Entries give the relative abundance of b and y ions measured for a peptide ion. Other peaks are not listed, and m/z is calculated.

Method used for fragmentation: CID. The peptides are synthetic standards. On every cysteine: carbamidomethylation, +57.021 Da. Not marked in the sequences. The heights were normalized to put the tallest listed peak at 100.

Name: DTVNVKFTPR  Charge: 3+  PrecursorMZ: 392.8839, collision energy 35
136.589 1 y(2)^2+
175.119 2 y(1)
217.082 16 b(2)
260.648 3 y(4)^2+
272.172 6 y(2)
324.695 4 y(5)^2+
329.182 10 b(6)^2+
373.219 5 y(3)
374.229 11 y(6)^2+
430.193 2 b(4)
431.251 32 y(7)^2+
480.785 100 y(8)^2+
520.288 10 y(4)
529.262 1 b(5)
531.309 7 y(9)^2+

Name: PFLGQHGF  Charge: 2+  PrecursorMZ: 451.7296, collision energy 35
166.086 64 y(1)
223.108 51 y(2)
245.128 53 b(2)
340.679 19 b(6)^2+
358.213 19 b(3)
360.167 19 y(3)
369.190 46 b(7)^2+
403.203 5 y(7)^2+
415.234 10 b(4)
488.225 4 y(4)
543.293 6 b(5)
545.247 48 y(5)
658.331 100 y(6)
680.352 11 b(6)
737.373 42 b(7)
805.399 19 y(7)

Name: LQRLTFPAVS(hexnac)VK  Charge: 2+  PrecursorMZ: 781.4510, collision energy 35
242.150 4 b(2)
246.181 15 y(2)
398.251 10 b(3)
402.229 1 y(6)^2+
428.756 5 b(7)^2+
464.274 7 b(8)^2+
475.763 3 y(7)^2+
511.335 6 b(4)
513.808 17 b(9)^2+
536.293 5 y(3)
582.829 5 y(9)^2+
612.383 20 b(5)
658.864 12 b(10)^2+
660.880 8 y(10)^2+
706.398 3 y(5)
708.398 7 b(11)^2+
724.909 32 y(11)^2+
759.451 52 b(6)
803.451 3 y(6)
927.541 24 b(8)
1026.609 82 b(9)
1051.567 7 y(8)
1164.651 11 y(9)
1316.721 53 b(10)
1320.752 5 y(10)
1415.789 100 b(11)

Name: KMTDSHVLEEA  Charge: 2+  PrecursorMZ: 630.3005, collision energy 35
219.098 2 y(2)
260.143 1 b(2)
348.140 5 y(3)
400.192 5 b(7)^2+
456.734 6 b(8)^2+
461.224 8 y(4)
476.217 14 b(4)
521.255 40 b(9)^2+
560.293 3 y(5)
563.249 2 b(5)
566.253 1 y(10)^2+
585.777 100 b(10)^2+
697.352 3 y(6)
700.308 10 b(6)
784.384 15 y(7)
799.377 31 b(7)
899.411 2 y(8)
912.461 30 b(8)
1000.458 7 y(9)
1041.503 19 b(9)
1131.499 10 y(10)

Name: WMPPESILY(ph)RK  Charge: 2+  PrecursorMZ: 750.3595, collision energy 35
543.273 13 y(8)^2+
591.800 100 y(9)^2+
657.320 1 y(10)^2+
859.444 1 y(6)
1085.539 1 y(8)
1182.592 3 y(9)

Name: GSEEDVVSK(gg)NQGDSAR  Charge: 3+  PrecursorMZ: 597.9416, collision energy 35
175.119 1 y(1)
246.156 2 y(2)
253.122 1 y(5)^2+
274.103 3 b(3)
317.151 6 y(6)^2+
333.188 9 y(3)
374.173 12 y(7)^2+
403.146 6 b(4)
448.215 12 y(4)
495.242 30 y(8)^2+
505.237 62 y(5)
518.173 8 b(5)
523.243 12 b(9)^2+
538.758 100 y(9)^2+
580.265 47 b(10)^2+
588.292 76 y(10)^2+
617.241 22 b(6)
633.295 30 y(6)
637.826 23 y(11)^2+
644.294 23 b(11)^2+
672.805 7 b(12)^2+
695.339 32 y(12)^2+
716.310 38 b(7)
730.318 12 b(13)^2+
747.338 15 y(7)
759.861 29 y(13)^2+
773.834 13 b(14)^2+
803.342 10 b(8)
809.353 2 b(15)^2+
824.382 17 y(14)^2+
1045.480 6 b(9)
1159.523 4 b(10)

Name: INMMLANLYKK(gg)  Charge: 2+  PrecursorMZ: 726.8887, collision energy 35
228.134 16 b(2)
261.156 29 y(1)
359.175 27 b(3)
389.251 37 y(2)
390.224 5 y(5)^2+
482.285 2 y(7)^2+
490.215 25 b(4)
547.805 3 y(8)^2+
552.314 72 y(3)
596.815 2 b(10)^2+
603.299 18 b(5)
613.325 27 y(9)^2+
665.398 33 y(4)
670.347 54 y(10)^2+
674.336 18 b(6)
779.441 66 y(5)
788.379 12 b(7)
850.478 100 y(6)
901.463 25 b(8)
963.562 63 y(7)
1064.527 23 b(9)
1094.603 30 y(8)
1192.622 15 b(10)
1225.643 17 y(9)

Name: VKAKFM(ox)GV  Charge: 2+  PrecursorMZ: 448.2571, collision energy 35
175.108 2 y(2)
228.171 17 b(2)
299.208 3 b(3)
322.143 2 y(3)
361.207 7 b(6)^2+
389.718 19 b(7)^2+
398.723 54 y(7)^2+
427.303 5 b(4)
469.212 5 y(4)
574.371 2 b(5)
597.307 6 y(5)
668.344 100 y(6)
721.407 3 b(6)
778.428 3 b(7)
796.439 6 y(7)

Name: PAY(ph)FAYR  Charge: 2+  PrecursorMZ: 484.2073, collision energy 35
169.097 17 b(2)
175.119 10 y(1)
338.182 19 y(2)
409.219 18 y(3)
412.127 30 b(3)
435.681 9 y(6)^2+
556.288 38 y(4)
559.195 9 b(4)
630.232 16 b(5)
793.296 11 b(6)
799.317 100 y(5)
870.355 75 y(6)

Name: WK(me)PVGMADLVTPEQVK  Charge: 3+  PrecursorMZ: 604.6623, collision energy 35
246.181 1 y(2)
300.671 5 y(5)^2+
329.197 8 b(2)
351.195 7 y(6)^2+
357.194 4 b(6)^2+
374.240 4 y(3)
392.712 3 b(7)^2+
400.729 5 y(7)^2+
426.250 3 b(3)
450.226 12 b(8)^2+
457.271 5 y(8)^2+
503.282 2 y(4)
506.768 67 b(9)^2+
514.785 3 y(9)^2+
550.303 4 y(10)^2+
556.302 58 b(10)^2+
582.340 5 b(5)
600.335 10 y(5)
644.334 2 y(12)^2+
701.383 100 y(6)
713.380 3 b(6)
719.874 1 b(13)^2+
742.395 1 y(14)^2+
783.903 14 b(14)^2+
784.417 10 b(7)
800.451 43 y(7)
833.437 23 b(15)^2+
899.444 10 b(8)
913.535 2 y(8)
1012.528 7 b(9)
1028.562 2 y(9)
1111.597 3 b(10)
1212.645 1 b(11)

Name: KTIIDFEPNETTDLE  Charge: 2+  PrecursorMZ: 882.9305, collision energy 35
261.145 3 y(2)
343.234 2 b(3)
376.171 3 y(3)
424.232 1 b(7)^2+
456.318 13 b(4)
477.219 5 y(4)
571.345 9 b(5)
578.267 7 y(5)
644.825 3 b(11)^2+
695.348 2 b(12)^2+
707.309 3 y(6)
718.413 36 b(6)
752.862 52 b(13)^2+
809.404 100 b(14)^2+
821.352 2 y(7)
847.456 100 b(7)
918.405 84 y(8)
944.509 1 b(8)
1047.448 28 y(9)
1058.552 5 b(9)
1187.594 25 b(10)
1194.516 9 y(10)
1288.642 16 b(11)
1309.543 15 y(11)
1389.690 15 b(12)
1422.627 5 y(12)
1504.717 16 b(13)
1535.711 1 y(13)